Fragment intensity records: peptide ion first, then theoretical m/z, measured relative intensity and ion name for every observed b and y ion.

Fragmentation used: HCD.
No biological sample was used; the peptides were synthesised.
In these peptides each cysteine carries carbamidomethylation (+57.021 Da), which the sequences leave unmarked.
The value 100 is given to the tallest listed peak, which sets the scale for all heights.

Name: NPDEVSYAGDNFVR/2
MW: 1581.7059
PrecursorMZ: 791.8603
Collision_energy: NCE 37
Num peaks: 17
175.119 27 y1
212.103 30 b2
274.187 5 y2
327.130 11 b3
421.256 6 y3
456.173 32 b4
535.299 71 y4
555.241 4 b5
642.273 1 b6
650.326 5 y5
707.347 36 y6
778.384 49 y7
941.448 37 y8
1028.480 100 y9
1127.548 33 y10
1256.591 17 y11
1371.618 12 y12

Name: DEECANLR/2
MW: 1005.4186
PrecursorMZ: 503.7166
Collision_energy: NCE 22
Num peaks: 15
175.119 13 y1
245.077 98 b2
288.203 14 y2
317.160 5 y5++
374.119 33 b3
381.682 39 y6++
402.246 30 y3
446.203 5 y7++
473.283 51 y4
534.150 9 b4
605.187 5 b5
633.314 89 y5
719.230 2 b6
762.356 100 y6
832.314 3 b7

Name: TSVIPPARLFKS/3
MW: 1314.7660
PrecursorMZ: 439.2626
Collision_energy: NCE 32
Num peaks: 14
106.050 2 y1
189.087 17 b2
234.145 3 y2
288.155 4 b3
381.213 1 y3
401.239 2 b4
409.748 23 y7++
458.274 100 y8++
494.297 1 y4
514.816 3 y9++
721.436 6 y6
818.488 70 y7
915.541 43 y8
1028.625 1 y9